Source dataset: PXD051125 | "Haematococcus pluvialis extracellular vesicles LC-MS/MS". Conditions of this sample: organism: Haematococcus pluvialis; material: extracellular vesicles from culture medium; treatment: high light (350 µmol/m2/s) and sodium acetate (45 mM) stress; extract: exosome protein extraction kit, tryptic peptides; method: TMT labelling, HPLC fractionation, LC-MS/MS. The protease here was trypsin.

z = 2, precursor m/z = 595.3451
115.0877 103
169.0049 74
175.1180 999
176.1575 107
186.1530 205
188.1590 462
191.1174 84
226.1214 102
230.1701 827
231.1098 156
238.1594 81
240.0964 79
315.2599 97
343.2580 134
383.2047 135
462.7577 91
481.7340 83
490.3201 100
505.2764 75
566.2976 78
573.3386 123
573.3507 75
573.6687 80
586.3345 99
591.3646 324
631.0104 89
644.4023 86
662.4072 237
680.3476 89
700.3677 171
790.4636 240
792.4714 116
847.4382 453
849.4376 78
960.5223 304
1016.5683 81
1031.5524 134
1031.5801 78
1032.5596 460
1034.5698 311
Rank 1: [TMT6plex]-IFTAQPQR (99%)
PTMs: a TMT 6/10/11-plex tag on the N-terminus; Molecular formula: C51[13C]4H89N14[15N]O14; Theoretical neutral mass: 1188.6818 Da; Mass error: -5.2 ppm; Share of listed intensity explained: 52%; Stretches of unproven order: P6-Q7
Peak identities: y1 at 175.1180, y6 at 700.3677, y7 at 847.4382, b1 at 343.2580, b2 at 490.3201, b3 at 591.3646, b4 at 662.4072, b5 at 790.4636, y3-NH3 at 383.2047, b3-H2O at 573.3507, b4-H2O at 644.4023, a1 at 315.2599, parent-H2O++ at 586.3345, intact tag at 230.1701